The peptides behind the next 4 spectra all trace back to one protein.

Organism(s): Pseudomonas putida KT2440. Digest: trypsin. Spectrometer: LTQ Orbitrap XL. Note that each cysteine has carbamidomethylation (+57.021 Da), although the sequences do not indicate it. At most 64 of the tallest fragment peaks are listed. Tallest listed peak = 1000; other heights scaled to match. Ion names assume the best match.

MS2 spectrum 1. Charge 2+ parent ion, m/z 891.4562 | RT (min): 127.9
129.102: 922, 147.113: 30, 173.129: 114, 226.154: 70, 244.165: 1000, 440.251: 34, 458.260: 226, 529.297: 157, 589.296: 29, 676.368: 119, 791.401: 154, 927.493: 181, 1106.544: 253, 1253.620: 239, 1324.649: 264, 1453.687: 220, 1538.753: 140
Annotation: 147.113 = y1; 244.165 = y2; 1106.544 = y9; 1253.620 = y10; 1324.649 = y11; 1453.687 = y12; 791.401 = y13^2; 458.260 = b4; 529.297 = b5; 676.368 = b6; 1538.753 = b13; 129.102 = y1-H2O; 226.154 = y2-H2O; 440.251 = b4-H2O; 173.129 = a2
Assignment: SLKEAFSEYQQQVPK, confident

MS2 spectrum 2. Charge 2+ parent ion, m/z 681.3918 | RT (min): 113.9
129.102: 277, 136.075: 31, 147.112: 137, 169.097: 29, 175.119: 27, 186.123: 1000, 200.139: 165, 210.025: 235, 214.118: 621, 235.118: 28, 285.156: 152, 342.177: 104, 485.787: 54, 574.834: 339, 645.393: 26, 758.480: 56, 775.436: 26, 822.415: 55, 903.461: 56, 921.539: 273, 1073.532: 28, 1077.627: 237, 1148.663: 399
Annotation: 147.112 = y1; 645.393 = y6; 758.480 = y7; 921.539 = y8; 1077.627 = y10; 1148.663 = y11; 574.834 = y11^2; 214.118 = b2; 285.156 = b3; 342.177 = b4; 129.102 = y1-H2O; 186.123 = a2; 200.139 = internal KA; 136.075 = imm. Y
Assignment: NVAGVYLKADALK, confident

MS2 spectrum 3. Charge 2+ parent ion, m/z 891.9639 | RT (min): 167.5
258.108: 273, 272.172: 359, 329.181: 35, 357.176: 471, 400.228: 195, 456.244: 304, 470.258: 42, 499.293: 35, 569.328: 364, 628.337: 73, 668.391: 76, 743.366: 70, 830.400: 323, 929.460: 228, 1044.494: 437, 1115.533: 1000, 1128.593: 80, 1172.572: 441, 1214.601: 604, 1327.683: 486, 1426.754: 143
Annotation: 272.172 = y2; 400.228 = y3; 499.293 = y4; 628.337 = y5; 743.366 = y6; 830.400 = y7; 929.460 = y8; 1044.494 = y9; 1115.533 = y10; 1214.601 = y11; 1327.683 = y12; 1426.754 = y13; 258.108 = b3; 357.176 = b4; 456.244 = b5; 569.328 = b6; 668.391 = b7; 329.181 = a4
Assignment: GAEVVLVADVSDEVQPR, confident

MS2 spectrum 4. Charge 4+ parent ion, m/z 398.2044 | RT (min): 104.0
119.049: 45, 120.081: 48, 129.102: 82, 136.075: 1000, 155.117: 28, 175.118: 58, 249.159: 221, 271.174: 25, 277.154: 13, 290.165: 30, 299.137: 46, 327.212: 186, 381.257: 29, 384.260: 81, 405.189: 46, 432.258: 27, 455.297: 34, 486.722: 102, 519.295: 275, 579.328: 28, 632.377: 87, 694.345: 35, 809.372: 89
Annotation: 175.118 = y1; 432.258 = y3; 579.328 = y4; 290.165 = y4^2; 694.345 = y5; 809.372 = y6; 405.189 = y6^2; 486.722 = y7^2; 271.174 = b3; 384.260 = b4; 455.297 = b5; 120.081 = imm. F; 136.075 = imm. Y
Assignment: KAALAYYDDFKER, confident

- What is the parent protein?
  Uncharacterized protein (PP_5467, A0A140FW16).

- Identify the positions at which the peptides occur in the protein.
  KAALAYYDDFKER (35-47), NVAGVYLKADALK (121-133), GAEVVLVADVSDEVQPR (163-179), SLKEAFSEYQQQVPK (318-332).

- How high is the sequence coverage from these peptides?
  They account for 58 of the protein's 402 residues (14%).